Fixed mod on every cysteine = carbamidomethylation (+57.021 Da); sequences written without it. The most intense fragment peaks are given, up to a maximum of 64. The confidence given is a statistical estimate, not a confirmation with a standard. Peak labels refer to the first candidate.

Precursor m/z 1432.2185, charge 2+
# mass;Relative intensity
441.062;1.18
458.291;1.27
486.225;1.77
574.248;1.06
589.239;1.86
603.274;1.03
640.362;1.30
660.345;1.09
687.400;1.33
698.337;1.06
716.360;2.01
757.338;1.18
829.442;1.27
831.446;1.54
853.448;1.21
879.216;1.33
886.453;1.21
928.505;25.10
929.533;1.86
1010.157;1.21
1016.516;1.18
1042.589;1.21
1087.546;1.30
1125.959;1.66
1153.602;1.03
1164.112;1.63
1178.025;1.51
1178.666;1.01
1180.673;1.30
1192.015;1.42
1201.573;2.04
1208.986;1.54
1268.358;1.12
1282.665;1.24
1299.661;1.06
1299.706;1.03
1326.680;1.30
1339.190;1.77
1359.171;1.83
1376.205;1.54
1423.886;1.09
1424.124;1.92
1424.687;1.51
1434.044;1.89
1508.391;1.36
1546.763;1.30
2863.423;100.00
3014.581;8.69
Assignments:
458.291  y4
687.400  y6
831.446  y8
928.505  y9
1299.661  y12
603.274  b6
716.360  b7
829.442  b8
886.453  b9
1201.573  b12
1153.602  y11-NH3
1282.665  y12-NH3
698.337  b7-H2O
1546.763  b15-H2O
Best match: DVSLMGILGEADISYEEIPGSQTPTLK (confidence 0.90)
Elemental formula: C125H203N29O45S
Error: +0.6 ppm
Intensity explained: 22%
Bonds covered: 10 of 26
Observed mass: 2862.422 Da

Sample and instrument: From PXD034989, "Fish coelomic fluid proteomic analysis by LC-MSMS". Protein cleavage by trypsin. Spectrometer: timsTOF Pro.